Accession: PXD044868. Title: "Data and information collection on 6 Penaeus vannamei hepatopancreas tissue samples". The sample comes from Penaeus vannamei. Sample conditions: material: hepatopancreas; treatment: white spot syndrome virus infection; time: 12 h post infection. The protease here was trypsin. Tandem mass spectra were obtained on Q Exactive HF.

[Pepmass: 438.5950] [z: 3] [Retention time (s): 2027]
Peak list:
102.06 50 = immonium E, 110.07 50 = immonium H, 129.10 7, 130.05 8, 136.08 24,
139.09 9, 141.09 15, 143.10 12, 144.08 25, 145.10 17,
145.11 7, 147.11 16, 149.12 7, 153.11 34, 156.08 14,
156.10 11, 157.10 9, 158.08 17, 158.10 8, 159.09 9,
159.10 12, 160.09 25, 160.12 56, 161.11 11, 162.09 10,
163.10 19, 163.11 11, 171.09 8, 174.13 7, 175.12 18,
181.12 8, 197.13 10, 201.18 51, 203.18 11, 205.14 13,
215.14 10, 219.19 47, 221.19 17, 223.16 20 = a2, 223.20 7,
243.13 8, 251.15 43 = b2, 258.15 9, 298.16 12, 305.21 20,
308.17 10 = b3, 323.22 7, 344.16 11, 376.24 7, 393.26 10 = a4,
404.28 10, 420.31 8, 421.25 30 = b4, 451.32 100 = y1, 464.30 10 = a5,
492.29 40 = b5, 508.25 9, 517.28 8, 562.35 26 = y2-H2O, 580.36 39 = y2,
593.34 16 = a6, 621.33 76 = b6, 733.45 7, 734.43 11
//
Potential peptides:
  HLGLAELEK[iTRAQ8plex] [99%]
PTMs: an iTRAQ 8-plex tag on K9; Monoisotopic mass: 1312.7658 Da; Intensity explained: 42%; Cleavages seen: 7 of 8; Source protein: Tetratricopeptide repeat protein 39B (C7M84_014534, A0A3R7PI72); Protein positions: 213-221; Neutral mass: 1312.763 Da; Order not shown by the fragments: H1-L2